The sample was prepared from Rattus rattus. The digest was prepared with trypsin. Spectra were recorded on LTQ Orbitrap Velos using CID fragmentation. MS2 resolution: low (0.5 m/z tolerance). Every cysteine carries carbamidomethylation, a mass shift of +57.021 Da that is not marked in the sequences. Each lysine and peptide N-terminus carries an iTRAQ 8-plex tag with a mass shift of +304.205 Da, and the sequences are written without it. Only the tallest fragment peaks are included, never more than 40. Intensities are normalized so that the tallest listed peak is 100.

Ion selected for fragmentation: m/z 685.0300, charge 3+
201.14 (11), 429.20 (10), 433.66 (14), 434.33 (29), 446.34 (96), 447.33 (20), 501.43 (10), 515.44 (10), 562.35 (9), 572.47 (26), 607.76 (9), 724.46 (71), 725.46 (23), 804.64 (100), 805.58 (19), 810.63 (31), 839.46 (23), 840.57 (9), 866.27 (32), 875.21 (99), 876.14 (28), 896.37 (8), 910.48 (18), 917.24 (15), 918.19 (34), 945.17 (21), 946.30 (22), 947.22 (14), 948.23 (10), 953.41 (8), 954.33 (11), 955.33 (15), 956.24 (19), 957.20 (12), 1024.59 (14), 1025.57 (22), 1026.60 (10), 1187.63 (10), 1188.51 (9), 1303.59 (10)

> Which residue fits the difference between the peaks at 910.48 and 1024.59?
Measured gap 114.11 versus residue mass 114.04: a match to asparagine (N).

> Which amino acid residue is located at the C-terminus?
That is arginine (R).

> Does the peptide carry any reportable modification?
None to report.

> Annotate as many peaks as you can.
y4 (446.34); y6 +YD (724.46); y7 +D (839.46); y8 +A (910.48); y9 +N (1024.59); y10 +Y (1187.63); y11(2+) +K (810.63); b1 +E (434.33); b3(2+) +KY (515.44); b4(2+) +N (572.47); b8(2+) (804.64); b10-NH3(2+) (896.37); y4 13C (447.33); y6 13C (725.46); y7 13C (840.57); y10 13C (1188.51)

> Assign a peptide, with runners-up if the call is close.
{"EKYNADYDLSAR": 0.99}

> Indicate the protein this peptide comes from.
Metaxin-1 (Mtx1, A0A0G2JU49, Rattus norvegicus), residues 231 to 242 (other genes whose proteins hold it: 1).

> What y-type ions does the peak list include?
y4, y6, y7, y8, y9, y10 and y11.

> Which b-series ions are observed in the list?
b1, b3, b4 and b8.